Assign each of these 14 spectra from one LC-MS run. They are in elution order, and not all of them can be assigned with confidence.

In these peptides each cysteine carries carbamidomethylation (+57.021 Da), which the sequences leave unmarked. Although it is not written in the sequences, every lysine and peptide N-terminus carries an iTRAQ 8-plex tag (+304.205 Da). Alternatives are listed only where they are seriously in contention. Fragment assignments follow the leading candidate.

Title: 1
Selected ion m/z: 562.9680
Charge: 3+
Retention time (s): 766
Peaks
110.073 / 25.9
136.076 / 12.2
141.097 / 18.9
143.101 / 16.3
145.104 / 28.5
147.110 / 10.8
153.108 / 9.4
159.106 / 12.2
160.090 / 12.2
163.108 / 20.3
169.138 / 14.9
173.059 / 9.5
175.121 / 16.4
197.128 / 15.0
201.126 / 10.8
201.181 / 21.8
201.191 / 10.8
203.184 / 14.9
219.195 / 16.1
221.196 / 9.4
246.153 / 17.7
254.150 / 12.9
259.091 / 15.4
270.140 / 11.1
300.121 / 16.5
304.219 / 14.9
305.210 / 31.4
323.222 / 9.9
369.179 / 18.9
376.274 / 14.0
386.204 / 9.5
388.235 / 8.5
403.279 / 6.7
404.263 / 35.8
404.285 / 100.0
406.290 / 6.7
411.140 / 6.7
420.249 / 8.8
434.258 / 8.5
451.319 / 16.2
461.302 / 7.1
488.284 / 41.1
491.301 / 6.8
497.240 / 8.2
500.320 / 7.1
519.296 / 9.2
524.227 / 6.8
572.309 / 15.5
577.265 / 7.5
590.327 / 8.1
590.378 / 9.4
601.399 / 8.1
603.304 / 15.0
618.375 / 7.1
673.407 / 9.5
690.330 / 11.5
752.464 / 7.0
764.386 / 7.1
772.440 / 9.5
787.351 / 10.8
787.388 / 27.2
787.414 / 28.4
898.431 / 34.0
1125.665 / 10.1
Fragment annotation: 404.285: b1, 488.284: y4, 898.431: y8-NH3, 305.210: cleaved tag, 787.388: y7, 246.153: y2, 175.121: y1, 603.304: y5, 254.150: int PVG, 690.330: y6, 772.440: b5
Shortlist: {"VPVGDQPSDIEAR": 0.99}
Molecular formula: C65[13C]7H119N20[15N]O25
Error: -4.1 ppm
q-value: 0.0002
Measured neutral mass: 1685.882 Da

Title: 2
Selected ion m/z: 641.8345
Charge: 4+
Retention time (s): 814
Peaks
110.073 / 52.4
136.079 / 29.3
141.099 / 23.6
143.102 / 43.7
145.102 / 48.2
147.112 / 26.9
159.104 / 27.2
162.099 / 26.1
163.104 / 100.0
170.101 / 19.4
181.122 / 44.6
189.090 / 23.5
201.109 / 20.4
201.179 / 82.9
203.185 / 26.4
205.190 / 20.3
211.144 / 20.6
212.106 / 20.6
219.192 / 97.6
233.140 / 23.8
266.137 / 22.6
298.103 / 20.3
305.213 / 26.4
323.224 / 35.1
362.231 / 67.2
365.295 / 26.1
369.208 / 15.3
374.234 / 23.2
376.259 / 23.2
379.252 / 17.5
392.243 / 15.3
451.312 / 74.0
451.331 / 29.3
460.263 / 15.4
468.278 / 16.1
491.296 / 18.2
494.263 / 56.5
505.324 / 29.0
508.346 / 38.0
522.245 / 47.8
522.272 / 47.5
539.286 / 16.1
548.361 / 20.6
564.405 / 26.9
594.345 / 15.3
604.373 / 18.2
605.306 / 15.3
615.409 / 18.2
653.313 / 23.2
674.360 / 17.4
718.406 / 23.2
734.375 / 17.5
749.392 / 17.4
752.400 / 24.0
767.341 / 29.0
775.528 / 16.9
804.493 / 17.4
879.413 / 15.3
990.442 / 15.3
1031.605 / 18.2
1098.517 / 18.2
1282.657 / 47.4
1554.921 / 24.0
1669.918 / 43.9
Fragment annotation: 451.312: y1, 362.231: b1, 494.263: a2, 110.073: Imm-H, 522.272: b2, 1282.657: p^2, 1669.918: y11, 767.341: b4, 564.405: y2, 653.313: b3, 1031.605: y6-H2O
Shortlist: {"GCMNQPILCHQQTQIK": 0.90}
Molecular formula: C94[13C]14H182N32[15N]2O31S3
Error: -7.5 ppm
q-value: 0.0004
Measured neutral mass: 2563.309 Da

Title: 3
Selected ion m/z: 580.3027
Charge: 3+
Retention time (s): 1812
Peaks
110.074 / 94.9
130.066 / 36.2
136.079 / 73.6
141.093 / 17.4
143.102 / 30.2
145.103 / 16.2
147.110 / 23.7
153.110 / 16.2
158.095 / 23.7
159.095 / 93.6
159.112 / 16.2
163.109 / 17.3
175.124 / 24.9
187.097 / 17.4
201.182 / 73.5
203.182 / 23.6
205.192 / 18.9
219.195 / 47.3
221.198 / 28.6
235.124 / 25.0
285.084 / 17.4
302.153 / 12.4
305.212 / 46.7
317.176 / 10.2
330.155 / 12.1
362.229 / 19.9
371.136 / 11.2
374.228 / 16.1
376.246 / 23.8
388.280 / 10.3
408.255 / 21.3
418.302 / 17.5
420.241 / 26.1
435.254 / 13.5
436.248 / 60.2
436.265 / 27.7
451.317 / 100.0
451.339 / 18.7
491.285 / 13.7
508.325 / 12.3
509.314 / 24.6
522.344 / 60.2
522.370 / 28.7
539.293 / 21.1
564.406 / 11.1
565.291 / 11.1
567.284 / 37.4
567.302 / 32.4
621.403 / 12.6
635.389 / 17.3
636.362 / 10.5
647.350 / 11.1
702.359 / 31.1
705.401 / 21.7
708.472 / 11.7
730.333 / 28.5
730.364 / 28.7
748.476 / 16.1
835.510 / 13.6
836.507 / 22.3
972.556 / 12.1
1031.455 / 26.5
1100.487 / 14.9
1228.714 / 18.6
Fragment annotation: 451.317: y1, 436.248: b1, 305.212: cleaved tag, 567.302: b2, 702.359: a3, 730.364: b3, 1031.455: b5, 408.255: a1, 539.293: a2, 1100.487: b6-H2O
Shortlist: {"MMYWDSVAK": 0.98}
Molecular formula: C65[13C]14H123N17[15N]2O20S2
Error: -10.4 ppm
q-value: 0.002
Measured neutral mass: 1737.886 Da

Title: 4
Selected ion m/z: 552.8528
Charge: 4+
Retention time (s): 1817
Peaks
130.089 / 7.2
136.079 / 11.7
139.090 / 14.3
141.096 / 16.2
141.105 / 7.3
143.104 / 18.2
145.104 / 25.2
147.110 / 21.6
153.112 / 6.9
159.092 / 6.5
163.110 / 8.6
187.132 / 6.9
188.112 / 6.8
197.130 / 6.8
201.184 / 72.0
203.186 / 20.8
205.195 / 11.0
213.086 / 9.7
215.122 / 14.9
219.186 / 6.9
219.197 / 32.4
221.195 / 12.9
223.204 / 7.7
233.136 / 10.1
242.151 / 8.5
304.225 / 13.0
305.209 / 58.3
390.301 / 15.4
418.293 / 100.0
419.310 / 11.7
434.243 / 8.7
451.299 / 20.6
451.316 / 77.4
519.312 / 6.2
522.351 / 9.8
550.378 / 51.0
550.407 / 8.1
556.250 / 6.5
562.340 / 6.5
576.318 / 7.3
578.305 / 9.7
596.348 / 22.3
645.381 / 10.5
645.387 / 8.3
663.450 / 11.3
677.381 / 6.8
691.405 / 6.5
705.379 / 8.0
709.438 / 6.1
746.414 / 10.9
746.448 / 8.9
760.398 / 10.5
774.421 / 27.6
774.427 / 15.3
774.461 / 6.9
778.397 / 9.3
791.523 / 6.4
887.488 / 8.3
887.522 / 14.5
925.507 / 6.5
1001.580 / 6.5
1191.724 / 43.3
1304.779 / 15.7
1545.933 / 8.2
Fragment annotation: 418.293: b1, 451.316: y1, 305.209: cleaved tag, 550.378: y2, 1191.724: b5, 774.421: int PDKE, 596.348: b5^2, 1304.779: b6, 390.301: a1, 645.381: int PDK, 1545.933: b8, 791.523: y4, 709.438: b7^2
Shortlist: {"IPDKEILQIVK": 0.99}
Molecular formula: C81[13C]21H178N23[15N]3O26
Error: -9.1 ppm
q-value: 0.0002
Taxon: Arachis hypogaea
Measured neutral mass: 2207.382 Da

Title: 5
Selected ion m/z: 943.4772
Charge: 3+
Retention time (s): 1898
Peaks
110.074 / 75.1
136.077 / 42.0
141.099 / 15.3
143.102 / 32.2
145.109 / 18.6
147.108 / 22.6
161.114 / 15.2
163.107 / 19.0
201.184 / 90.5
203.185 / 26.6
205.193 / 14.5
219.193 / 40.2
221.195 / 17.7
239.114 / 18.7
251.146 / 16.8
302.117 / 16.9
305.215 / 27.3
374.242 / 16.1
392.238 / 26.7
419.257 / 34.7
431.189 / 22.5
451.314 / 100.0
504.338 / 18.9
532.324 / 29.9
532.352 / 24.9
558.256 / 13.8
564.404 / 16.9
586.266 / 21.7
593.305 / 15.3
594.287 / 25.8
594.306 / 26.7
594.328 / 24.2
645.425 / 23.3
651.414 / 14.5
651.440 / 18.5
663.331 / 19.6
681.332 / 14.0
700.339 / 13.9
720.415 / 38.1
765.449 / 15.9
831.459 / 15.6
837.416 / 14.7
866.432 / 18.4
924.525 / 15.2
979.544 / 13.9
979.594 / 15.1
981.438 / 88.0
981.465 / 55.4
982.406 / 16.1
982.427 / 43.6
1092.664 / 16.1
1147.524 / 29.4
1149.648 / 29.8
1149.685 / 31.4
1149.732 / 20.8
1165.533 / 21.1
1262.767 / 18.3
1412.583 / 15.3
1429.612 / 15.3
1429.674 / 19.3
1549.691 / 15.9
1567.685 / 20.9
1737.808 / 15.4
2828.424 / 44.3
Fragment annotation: 451.314: y1, 110.074: Imm-H, 981.465: b6, 136.077: Imm-Y, 1149.685: y8, 1147.524: b8-H2O, 305.215: cleaved tag, 392.238: b1, 586.266: int PSYTH, 1165.533: b8, 663.331: b4-NH3, 1429.674: b10, 651.440: y3, 866.432: b5, 1262.767: y9, 564.404: y2, 374.242: y4-H2O^2, 1092.664: y7, 1549.691: b11-NH3, 924.525: y14^2, 979.594: y6
Shortlist: {"SSNSWDPSYTHIGIDVNSIK": 0.99}
Molecular formula: C111[13C]14H194N32[15N]2O40
Error: -17.8 ppm
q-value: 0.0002
Taxon: Arachis hypogaea
Measured neutral mass: 2827.410 Da

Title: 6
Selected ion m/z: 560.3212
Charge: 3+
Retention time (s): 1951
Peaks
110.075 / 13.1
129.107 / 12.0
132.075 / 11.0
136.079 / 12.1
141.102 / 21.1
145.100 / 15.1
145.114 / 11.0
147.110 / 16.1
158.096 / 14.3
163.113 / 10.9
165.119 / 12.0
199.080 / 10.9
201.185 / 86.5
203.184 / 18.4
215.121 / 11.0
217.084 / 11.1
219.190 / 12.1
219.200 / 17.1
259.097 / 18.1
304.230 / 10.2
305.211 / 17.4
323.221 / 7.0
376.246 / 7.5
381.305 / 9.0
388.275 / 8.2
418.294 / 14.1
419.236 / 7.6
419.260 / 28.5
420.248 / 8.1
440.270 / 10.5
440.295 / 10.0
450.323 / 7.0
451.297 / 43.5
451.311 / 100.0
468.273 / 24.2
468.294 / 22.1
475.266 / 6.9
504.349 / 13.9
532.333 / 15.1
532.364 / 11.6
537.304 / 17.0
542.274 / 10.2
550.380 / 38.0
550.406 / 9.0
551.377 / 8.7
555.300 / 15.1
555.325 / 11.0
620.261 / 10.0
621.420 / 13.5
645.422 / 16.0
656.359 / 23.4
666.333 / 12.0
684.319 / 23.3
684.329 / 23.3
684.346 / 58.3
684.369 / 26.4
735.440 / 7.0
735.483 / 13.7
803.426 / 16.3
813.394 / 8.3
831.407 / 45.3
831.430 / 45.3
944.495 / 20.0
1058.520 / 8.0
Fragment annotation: 451.311: y1, 684.346: b3, 831.407: b4, 550.380: y2, 468.273: b1, 656.359: a3, 944.495: b5, 305.211: cleaved tag, 537.304: b2-H2O, 555.300: b2, 621.420: y3, 666.333: b3-H2O, 440.270: a1, 813.394: b4-H2O, 1058.520: b6
Shortlist: {"YSEFLNAVK": 0.99}
Molecular formula: C64[13C]14H123N17[15N]2O21
Error: -7.9 ppm
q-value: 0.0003
Taxon: Arachis hypogaea
Measured neutral mass: 1677.942 Da

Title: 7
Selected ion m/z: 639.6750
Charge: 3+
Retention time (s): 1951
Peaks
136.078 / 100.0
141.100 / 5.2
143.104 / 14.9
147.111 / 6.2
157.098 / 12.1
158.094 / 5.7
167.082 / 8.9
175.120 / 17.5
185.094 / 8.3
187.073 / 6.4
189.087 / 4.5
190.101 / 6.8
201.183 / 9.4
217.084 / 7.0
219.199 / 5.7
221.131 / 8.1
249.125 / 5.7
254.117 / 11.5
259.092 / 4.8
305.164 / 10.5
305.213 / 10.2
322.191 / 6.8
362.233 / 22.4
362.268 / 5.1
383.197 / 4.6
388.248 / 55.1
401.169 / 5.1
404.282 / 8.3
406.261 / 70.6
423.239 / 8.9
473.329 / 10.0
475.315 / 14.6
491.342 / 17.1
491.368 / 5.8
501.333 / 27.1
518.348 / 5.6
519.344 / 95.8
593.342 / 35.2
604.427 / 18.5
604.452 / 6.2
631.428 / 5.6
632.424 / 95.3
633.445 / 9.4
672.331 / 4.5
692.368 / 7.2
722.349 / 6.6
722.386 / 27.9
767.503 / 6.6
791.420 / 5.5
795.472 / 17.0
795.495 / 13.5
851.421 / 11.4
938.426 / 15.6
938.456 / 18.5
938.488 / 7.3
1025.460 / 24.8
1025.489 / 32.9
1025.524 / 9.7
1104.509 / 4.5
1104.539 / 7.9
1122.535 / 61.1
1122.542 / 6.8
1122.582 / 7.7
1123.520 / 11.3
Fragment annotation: 362.233: b1, 795.495: y5, 305.213: cleaved tag, 1025.524: b7, 1122.582: b8, 938.488: b6, 791.420: b5
Shortlist: {"GNDISFSPSIGSK": 0.50, "something else": 0.50}
Measured neutral mass: 1916.003 Da

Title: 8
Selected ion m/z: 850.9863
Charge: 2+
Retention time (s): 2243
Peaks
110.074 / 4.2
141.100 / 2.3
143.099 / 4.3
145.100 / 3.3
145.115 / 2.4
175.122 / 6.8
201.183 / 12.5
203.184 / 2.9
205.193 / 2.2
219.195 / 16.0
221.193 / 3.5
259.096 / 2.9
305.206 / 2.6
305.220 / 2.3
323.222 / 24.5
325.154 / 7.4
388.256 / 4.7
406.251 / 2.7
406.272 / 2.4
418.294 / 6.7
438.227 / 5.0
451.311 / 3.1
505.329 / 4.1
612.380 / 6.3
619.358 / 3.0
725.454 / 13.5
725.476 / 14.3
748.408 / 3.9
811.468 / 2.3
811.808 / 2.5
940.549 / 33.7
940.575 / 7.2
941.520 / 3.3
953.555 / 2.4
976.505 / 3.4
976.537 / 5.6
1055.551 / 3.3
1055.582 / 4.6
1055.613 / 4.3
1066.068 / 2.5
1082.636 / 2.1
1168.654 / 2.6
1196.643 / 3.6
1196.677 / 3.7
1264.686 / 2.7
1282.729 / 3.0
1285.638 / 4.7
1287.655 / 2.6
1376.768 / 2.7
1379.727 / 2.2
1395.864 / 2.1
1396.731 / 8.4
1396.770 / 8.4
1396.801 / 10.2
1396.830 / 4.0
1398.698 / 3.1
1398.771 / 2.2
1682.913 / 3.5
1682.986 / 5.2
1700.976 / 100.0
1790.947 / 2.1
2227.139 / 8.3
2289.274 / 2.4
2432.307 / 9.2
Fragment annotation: 725.476: y6, 175.122: y1, 612.380: y5, 976.537: b6, 505.329: b2, 1196.677: y10, 1282.729: b9-NH3, 1168.654: b8-H2O, 406.272: b1, 1082.636: y9
Shortlist: {"TVNELDLPILNR": 0.90}
Molecular formula: C68[13C]7H129N20[15N]O23
Error: -11.5 ppm
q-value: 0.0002
Measured neutral mass: 1699.958 Da

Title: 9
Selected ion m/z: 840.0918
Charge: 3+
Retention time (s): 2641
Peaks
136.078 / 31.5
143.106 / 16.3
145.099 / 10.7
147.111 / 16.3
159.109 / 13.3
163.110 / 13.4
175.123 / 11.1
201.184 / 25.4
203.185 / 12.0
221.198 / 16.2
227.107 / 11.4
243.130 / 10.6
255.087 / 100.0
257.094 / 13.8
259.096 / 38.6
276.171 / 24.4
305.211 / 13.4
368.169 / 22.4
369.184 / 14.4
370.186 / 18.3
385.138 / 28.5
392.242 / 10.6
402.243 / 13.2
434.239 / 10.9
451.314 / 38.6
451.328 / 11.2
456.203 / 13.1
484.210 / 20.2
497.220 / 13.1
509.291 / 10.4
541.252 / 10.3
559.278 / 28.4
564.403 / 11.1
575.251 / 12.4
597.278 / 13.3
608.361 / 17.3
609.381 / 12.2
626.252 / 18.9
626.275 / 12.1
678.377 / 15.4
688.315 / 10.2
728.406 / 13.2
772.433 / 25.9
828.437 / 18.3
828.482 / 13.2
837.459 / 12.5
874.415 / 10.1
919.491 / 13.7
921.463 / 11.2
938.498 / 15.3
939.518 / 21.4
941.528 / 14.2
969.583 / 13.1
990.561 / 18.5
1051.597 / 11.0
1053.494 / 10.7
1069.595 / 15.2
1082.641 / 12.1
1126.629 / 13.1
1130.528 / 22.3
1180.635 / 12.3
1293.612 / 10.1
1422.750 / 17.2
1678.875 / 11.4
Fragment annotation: 136.078: Imm-Y, 772.433: y7, 1130.528: y10, 608.361: b3, 1069.595: b7, 941.528: b6, 305.211: cleaved tag, 402.243: y3, 1126.629: b8, 1051.597: b7-H2O, 688.315: y12-NH3^2, 1293.612: y11
Shortlist: {"GFVYGLQGVYDNEGALENIR": 0.90}
Molecular formula: C106[13C]7H172N29[15N]O35
Error: -10.7 ppm
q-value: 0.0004
Measured neutral mass: 2517.254 Da

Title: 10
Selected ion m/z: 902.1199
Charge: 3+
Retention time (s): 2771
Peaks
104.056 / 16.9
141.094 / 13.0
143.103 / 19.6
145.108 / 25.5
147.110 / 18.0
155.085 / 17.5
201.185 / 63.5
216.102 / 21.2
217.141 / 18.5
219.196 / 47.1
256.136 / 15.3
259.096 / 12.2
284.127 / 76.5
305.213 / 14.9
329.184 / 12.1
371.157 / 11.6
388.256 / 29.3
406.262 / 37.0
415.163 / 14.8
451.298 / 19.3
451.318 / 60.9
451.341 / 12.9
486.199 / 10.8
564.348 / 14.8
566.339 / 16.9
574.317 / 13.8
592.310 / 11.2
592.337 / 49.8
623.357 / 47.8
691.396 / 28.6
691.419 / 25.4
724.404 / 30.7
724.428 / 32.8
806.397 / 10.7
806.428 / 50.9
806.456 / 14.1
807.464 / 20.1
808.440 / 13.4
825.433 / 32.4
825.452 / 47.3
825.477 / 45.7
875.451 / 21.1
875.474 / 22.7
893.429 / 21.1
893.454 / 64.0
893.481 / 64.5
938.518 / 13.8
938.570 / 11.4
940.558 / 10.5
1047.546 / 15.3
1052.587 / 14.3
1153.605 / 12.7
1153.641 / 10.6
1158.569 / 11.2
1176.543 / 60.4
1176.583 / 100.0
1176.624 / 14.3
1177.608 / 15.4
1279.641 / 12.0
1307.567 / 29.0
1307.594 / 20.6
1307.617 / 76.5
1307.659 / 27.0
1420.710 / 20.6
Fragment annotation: 1176.583: b8, 1307.617: b9, 893.454: b5, 451.318: y1, 806.428: b4, 592.337: b2, 623.357: y3, 825.452: y5, 406.262: b1, 724.404: y4, 691.419: b3, 875.451: b5-H2O, 1420.710: b10, 807.464: y5-H2O, 566.339: y2, 1047.546: b7, 305.213: cleaved tag, 415.163: int PGEM, 564.348: a2, 1052.587: y7, 808.440: y5-NH3, 371.157: int SPGE, 1158.569: b8-H2O, 1153.641: y8
Shortlist: {"TWVDSPGEMIMTNLTTGDK": 0.99}
Molecular formula: C103[13C]14H190N28[15N]2O38S2
Error: -12.2 ppm
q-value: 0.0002
Measured neutral mass: 2703.338 Da

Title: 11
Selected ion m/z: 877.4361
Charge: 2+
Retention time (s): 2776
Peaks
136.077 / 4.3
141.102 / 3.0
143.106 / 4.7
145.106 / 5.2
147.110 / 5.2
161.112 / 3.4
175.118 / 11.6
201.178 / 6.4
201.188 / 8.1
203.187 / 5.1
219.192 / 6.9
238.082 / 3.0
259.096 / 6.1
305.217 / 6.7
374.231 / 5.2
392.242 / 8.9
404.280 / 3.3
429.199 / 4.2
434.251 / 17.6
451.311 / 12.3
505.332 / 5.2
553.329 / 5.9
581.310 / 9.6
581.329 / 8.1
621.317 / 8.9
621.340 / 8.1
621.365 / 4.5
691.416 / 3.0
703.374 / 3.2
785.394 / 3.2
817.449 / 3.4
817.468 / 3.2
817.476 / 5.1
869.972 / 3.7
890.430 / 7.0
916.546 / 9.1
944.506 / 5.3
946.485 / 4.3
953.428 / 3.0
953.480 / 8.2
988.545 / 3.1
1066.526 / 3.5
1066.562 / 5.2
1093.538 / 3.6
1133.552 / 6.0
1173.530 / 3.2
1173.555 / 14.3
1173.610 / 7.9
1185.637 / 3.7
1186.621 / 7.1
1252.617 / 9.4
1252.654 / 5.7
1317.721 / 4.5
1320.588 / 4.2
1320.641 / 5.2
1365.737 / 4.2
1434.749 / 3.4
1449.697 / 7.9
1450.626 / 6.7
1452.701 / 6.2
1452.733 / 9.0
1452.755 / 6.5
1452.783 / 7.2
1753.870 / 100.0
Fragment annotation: 1753.870: p, 434.251: b1, 1173.555: y10, 175.118: y1, 621.340: y5, 581.329: b2, 890.430: y8, 1133.552: b7, 553.329: a2, 1320.641: y11
Shortlist: {"EFPWGPDGLFER": 0.90}
Molecular formula: C76[13C]7H116N19[15N]O22
Error: -11.5 ppm
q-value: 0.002
Taxon: Arachis hypogaea
Measured neutral mass: 1752.858 Da

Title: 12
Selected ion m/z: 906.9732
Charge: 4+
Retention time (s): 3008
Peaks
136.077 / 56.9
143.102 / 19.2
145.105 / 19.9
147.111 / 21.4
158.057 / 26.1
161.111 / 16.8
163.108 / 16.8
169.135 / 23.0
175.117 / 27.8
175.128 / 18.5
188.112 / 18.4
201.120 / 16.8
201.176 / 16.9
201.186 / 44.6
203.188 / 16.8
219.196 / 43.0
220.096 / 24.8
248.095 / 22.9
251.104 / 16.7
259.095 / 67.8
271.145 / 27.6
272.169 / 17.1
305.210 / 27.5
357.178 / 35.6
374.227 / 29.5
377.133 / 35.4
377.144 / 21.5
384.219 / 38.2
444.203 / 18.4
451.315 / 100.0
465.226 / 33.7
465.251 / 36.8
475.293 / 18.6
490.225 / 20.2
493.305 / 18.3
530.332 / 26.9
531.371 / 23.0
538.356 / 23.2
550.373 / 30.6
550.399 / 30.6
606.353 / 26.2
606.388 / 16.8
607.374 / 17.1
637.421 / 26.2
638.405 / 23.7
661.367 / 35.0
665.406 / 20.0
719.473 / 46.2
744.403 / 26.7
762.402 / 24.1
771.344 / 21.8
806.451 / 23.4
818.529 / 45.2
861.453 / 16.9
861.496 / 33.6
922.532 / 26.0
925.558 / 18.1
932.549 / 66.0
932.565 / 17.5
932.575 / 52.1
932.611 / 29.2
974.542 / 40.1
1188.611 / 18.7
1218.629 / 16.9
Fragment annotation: 451.315: y1, 136.077: Imm-Y, 932.575: b6, 719.473: b4, 818.529: b5, 305.210: cleaved tag, 665.406: y3, 925.558: y5, 606.388: b3
Shortlist: {"TSIIVNPVSTAPISSEGEASYEYFIDVK": 0.90}
Molecular formula: C150[13C]14H258N36[15N]2O53
Error: -12.0 ppm
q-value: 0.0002
Measured neutral mass: 3623.864 Da

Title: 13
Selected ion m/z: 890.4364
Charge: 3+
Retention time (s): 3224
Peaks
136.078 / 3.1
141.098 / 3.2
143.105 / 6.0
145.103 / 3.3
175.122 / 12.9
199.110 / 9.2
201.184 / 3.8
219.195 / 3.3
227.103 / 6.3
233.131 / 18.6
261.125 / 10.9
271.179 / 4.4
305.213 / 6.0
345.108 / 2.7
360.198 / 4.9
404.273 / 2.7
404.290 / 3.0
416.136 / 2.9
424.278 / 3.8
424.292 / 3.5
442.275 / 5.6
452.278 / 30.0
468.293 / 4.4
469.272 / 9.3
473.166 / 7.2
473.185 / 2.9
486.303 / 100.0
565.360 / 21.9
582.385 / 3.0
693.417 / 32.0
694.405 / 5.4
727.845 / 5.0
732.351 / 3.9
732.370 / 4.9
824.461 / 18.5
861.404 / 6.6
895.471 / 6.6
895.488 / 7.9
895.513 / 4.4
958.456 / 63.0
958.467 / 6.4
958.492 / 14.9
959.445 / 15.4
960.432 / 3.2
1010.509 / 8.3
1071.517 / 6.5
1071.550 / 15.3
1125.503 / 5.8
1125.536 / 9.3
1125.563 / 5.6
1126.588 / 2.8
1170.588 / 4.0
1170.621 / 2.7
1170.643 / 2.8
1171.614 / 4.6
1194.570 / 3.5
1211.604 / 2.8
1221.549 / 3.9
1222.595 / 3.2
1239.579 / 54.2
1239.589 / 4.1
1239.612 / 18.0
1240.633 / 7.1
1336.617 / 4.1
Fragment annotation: 486.303: y4, 693.417: b3, 452.278: b1, 565.360: b2, 824.461: b4, 1071.550: y9, 175.122: y1, 261.125: int PY, 469.272: y4-NH3, 1010.509: b6, 473.166: int PEMD, 861.404: y7, 958.467: y8, 227.103: int PE, 305.213: cleaved tag, 1125.563: b7, 732.370: y6, 468.293: y4-H2O, 895.513: b5, 271.179: y2-NH3, 1239.589: b8, 424.292: a1, 1222.595: b8-NH3, 136.078: Imm-Y, 1211.604: a8, 1170.621: y10
Shortlist: {"FLQMADDNPYVIPEMDPTLR": 0.99}
Molecular formula: C112[13C]7H185N28[15N]O36S2
Error: -11.6 ppm
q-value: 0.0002
Taxon: Arachis hypogaea
Measured neutral mass: 2668.287 Da

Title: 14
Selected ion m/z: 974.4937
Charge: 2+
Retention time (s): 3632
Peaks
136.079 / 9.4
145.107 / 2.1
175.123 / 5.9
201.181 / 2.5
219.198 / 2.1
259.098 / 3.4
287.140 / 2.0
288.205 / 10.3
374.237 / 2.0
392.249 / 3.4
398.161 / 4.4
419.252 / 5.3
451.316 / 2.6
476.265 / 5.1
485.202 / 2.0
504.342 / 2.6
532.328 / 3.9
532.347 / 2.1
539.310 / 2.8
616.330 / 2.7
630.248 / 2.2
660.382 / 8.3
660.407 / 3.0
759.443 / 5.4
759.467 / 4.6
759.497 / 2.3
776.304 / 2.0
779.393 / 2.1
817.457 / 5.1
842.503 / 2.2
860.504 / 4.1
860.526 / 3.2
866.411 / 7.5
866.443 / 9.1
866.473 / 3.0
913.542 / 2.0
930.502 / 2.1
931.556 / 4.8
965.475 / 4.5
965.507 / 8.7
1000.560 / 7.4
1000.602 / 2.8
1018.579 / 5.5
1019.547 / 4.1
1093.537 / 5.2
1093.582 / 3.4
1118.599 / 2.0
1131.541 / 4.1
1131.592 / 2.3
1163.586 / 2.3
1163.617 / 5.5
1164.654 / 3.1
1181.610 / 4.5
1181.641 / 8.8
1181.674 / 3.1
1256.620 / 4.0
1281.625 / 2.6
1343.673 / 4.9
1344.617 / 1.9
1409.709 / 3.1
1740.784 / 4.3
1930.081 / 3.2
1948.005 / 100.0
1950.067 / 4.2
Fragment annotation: 1948.005: p, 136.079: Imm-Y, 965.507: p-H2O^2, 419.252: y3, 476.265: y4, 817.457: y7, 1131.541: b7, 392.249: b1, 1409.709: y12, 539.310: b2, 1118.599: y10
Shortlist: {"SFQYVSDLVEGLMR": 0.90}
Molecular formula: C80[13C]7H138N21[15N]O26S
Error: -18.0 ppm
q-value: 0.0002
Measured neutral mass: 1946.973 Da
Probably co-isolated: NLQVTASYPDGQSYQVSYNVDLR [z=3] - 288.205: y2, 759.467: b4, 931.556: b6, 1018.579: b7, 1181.641: b8, 1256.620: y10

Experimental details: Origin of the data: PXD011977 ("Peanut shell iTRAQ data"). The sample comes from Arachis hypogaea. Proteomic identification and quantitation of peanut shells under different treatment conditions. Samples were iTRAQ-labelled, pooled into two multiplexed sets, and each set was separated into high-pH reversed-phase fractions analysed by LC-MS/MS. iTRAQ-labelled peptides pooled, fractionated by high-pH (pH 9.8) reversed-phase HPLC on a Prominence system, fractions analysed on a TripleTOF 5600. Sample conditions: run type: fraction series; material: shell; extract: high-pH reversed-phase peptide fraction; itraq channels: mixed treatment conditions. Proteolysis was carried out with trypsin. The spectra were recorded on TripleTOF 5600.